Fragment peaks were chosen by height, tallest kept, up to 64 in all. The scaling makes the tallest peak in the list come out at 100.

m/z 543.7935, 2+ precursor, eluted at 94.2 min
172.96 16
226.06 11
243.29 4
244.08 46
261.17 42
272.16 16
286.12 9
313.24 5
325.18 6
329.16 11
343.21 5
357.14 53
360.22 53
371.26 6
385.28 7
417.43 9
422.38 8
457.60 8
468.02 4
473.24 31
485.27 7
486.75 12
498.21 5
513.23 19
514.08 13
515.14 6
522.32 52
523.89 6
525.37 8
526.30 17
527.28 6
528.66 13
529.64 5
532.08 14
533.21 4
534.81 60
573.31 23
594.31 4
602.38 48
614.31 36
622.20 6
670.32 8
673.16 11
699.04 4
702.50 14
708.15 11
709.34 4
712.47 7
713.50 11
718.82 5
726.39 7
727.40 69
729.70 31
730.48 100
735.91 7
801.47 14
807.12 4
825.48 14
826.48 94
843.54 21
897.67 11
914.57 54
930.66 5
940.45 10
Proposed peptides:
1. (carb)-EALQELVNK (good)
Molecular formula: C46H79N13O17; Calculated monoisotopic mass: 1085.5717 Da; Precursor mass error: +0.7 ppm; Backbone bonds with an ion: 8 of 8; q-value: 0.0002; Protein's organism: Bacillus subtilis; Observed mass: 1085.572 Da; Residues the ladder does not order: none
Ions assigned: 730.48 y6, 826.48 b7, 727.40 b6, 534.81 precursor-H2O^2+, 914.57 y8, 357.14 b3, 360.22 y3, 602.38 y5, 244.08 b2, 261.17 y2, 614.31 b5, 473.24 y4, 843.54 y7, 172.96 b1, 825.48 y7-H2O, 329.16 a3, 713.50 y6-NH3, 226.06 b2-H2O, 940.45 b8, 422.38 y7^2+, 485.27 b4, 712.47 y6-H2O, 343.21 y3-NH3

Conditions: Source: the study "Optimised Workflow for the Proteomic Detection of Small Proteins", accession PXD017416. The biological material was derived from Bacillus subtilis subsp. subtilis str. 168. Conditions of this sample: strain: 168 trp+; material: cells; extract: Lys-C digest; method: LTQ Orbitrap Elite, CID. Fragmentation by CID. Fragment tolerance: 0.5 m/z.